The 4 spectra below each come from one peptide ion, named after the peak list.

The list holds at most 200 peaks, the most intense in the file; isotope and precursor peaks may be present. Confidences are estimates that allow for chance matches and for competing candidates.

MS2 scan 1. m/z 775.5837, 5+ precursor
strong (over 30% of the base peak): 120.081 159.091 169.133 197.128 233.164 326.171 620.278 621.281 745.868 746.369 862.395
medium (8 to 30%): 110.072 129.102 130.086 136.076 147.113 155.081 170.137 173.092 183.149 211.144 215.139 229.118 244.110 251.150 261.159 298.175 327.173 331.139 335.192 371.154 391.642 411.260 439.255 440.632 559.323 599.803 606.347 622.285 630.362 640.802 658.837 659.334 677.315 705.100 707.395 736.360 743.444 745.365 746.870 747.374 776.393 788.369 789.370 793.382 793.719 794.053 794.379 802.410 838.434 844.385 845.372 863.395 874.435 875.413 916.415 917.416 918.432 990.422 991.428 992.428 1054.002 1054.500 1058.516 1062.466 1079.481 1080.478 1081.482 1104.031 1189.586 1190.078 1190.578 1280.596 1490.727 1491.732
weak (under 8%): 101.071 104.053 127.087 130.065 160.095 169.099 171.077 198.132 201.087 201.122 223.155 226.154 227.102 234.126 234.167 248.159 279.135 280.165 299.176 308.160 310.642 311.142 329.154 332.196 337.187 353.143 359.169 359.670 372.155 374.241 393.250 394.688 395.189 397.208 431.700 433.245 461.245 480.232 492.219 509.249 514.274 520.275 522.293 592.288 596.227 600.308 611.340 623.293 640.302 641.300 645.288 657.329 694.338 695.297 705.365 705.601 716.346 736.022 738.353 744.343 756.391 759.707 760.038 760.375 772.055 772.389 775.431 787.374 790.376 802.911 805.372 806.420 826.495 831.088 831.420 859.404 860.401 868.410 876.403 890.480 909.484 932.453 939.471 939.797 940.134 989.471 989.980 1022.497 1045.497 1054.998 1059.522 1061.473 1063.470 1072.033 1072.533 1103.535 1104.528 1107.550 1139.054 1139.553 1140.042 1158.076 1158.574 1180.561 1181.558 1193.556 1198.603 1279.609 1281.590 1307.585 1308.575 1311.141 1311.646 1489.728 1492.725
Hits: {"FLAETDQGPVPVEITAVEDDHVVVDGNHM(ox)LAGQNLK": "99%"}
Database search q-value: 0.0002
Peak identities:
101.071	imm Q
104.053	imm M
110.072	imm H
120.081	imm F
129.102	y1-H2O
130.086	y1-NH3
147.113	y1
233.164	a2
234.167	a2 13C
261.159	b2
280.165	y5²⁺
308.160	int(PVE-H2O)
326.171	int(PVE)
327.173	int(PVE) 13C
332.196	b3
374.241	y3
393.250	int(PVPV)
433.245	a4
439.255	int(PVEI)
461.245	b4
514.274	y9²⁺
522.293	int(PVPVE)
559.323	y5
599.803	y11²⁺
600.308	y11²⁺ 13C
611.340	int(PVEITA)
630.362	y6
657.329	y12²⁺
677.315	b6
736.022	y20³⁺
736.360	y20³⁺ 13C
743.444	y7
756.391	y14²⁺
759.707	y21³⁺
760.038	y21³⁺ 13C
760.375	y21³⁺ 13C2
787.374	b7-H2O
793.382	y22³⁺
793.719	y22³⁺ 13C
794.053	y22³⁺ 13C2
805.372	b7
831.088	y23³⁺
831.420	y23³⁺ 13C
844.385	b8-H2O
845.372	b8-NH3
862.395	b8
863.395	b8 13C
890.480	y8
939.471	y26³⁺
989.471	y18²⁺
989.980	y18²⁺ 13C
1045.497	y19-NH3²⁺
1054.002	y19²⁺
1054.500	y19²⁺ 13C
1054.998	y19²⁺ 13C2
1058.516	b10
1059.522	b10 13C
1103.535	y20²⁺
1104.031	y20²⁺ 13C
1104.528	y20²⁺ 13C2
1139.054	y21²⁺
1139.553	y21²⁺ 13C
1180.561	y22-H2O²⁺
1181.558	y33³⁺
1189.586	y22²⁺
1190.078	y22²⁺ 13C
1190.578	y22²⁺ 13C2
1198.603	y11

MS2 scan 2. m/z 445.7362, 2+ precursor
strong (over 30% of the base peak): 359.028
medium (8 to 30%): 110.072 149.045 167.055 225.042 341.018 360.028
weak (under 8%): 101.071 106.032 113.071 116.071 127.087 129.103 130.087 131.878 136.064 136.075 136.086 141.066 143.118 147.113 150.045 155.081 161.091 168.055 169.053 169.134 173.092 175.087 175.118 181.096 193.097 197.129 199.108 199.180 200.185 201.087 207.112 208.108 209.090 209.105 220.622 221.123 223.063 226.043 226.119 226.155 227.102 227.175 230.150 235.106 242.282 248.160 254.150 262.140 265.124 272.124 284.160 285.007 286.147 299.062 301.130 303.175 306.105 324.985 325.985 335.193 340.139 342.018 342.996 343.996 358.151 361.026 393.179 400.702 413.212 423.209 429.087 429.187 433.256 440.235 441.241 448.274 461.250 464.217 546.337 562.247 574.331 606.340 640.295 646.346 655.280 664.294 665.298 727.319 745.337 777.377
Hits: {"LIAEAMDK": "90%"}
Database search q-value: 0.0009
Peak identities:
129.103	y1-H2O
130.087	y1-NH3
147.113	y1
199.180	a2
200.185	a2 13C
227.175	b2
262.140	y2
393.179	y3
464.217	y4
664.294	y6
665.298	y6 13C
777.377	y7

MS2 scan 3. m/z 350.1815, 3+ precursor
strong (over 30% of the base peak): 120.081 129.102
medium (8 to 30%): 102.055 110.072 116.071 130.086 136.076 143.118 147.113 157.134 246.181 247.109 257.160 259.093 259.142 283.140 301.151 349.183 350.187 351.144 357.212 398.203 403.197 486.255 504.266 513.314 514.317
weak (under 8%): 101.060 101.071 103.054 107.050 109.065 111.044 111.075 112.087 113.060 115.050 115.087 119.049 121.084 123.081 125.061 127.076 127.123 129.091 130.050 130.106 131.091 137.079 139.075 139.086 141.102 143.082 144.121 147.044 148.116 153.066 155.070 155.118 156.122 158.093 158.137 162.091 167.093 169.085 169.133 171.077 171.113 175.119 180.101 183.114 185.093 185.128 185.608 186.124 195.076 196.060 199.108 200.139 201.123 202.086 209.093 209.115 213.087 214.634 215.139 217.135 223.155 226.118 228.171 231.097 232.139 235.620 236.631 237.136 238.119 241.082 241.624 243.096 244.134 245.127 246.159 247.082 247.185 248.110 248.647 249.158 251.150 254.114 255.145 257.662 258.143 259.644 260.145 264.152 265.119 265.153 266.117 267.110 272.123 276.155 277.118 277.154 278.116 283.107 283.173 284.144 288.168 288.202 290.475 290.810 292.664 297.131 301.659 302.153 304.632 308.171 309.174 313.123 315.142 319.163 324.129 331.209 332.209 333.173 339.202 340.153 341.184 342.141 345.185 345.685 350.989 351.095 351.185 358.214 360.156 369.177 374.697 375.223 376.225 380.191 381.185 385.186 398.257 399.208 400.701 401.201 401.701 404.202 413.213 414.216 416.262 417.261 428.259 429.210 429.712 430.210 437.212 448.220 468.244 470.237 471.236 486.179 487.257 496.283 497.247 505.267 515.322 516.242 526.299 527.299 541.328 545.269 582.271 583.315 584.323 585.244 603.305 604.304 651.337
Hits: {"GKDPFEEVK": "99%"}
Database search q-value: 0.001
Peak identities:
102.055	imm E
120.081	imm F
121.084	imm F 13C
129.102	y1-H2O
130.086	y1-NH3
130.106	y1-H2O 13C
131.091	y1-NH3 13C
147.113	y1
148.116	y1 13C
185.093	int(DP-CO)
186.124	b2
213.087	int(DP)
217.135	int(PF-CO)
228.171	y2-H2O
231.097	int(EE-CO)
241.082	int(EE-H2O)
245.127	int(PF)
246.181	y2
247.185	y2 13C
259.093	int(EE)
277.118	int(FE)
283.140	b3-H2O
284.144	b3-H2O 13C
301.151	b3
302.153	b3 13C
341.184	int(KDP)
357.212	y3-H2O
358.214	y3-H2O 13C
360.156	int(DPF)
374.697	y6²⁺
375.223	y3
376.225	y3 13C
380.191	b4-H2O
398.203	b4
399.208	b4 13C
486.255	y4-H2O
487.257	y4-H2O 13C
504.266	y4
505.267	y4 13C
545.269	b5
651.337	y5

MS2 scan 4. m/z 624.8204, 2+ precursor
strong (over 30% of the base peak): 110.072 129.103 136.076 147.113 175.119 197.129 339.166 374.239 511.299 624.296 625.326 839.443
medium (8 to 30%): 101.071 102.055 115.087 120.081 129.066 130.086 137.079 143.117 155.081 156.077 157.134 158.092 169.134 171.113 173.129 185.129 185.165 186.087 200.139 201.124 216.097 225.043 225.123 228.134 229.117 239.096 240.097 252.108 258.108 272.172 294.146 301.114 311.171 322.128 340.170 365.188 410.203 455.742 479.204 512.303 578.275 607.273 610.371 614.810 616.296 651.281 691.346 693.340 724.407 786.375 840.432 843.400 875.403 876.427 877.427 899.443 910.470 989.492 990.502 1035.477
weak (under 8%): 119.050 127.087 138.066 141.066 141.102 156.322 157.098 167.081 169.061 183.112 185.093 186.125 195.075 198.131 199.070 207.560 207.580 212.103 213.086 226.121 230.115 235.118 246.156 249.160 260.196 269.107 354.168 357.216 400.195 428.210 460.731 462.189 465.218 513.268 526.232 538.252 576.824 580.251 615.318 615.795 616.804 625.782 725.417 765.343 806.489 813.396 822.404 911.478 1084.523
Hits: {"(pyro)-QINADNVHNLK": "99%"}
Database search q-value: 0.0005
Peak identities:
101.071	imm Q
110.072	imm H
129.103	y1-H2O
130.086	y1-NH3
147.113	y1
158.092	int(NA-CO)
186.087	int(NA)
197.129	a2
198.131	a2 13C
200.139	int(IN-CO)
225.123	b2
228.134	int(IN)
252.108	int(HN)
260.196	y2
301.114	int(NAD)
311.171	a3
339.166	b3
340.170	b3 13C
357.216	y3-NH3
374.239	y3
410.203	b4
455.742	y8²⁺
465.218	int(NVHN)
511.299	y4
512.303	y4 13C
610.371	y5
616.296	precursor-NH3²⁺
724.407	y6
725.417	y6 13C
822.404	y7-NH3
839.443	y7
875.403	b8
910.470	y8
911.478	y8 13C
1084.523	b10-H2O

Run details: Enzyme: trypsin. The instrument in this experiment was Q Exactive HF; ions were fragmented by HCD.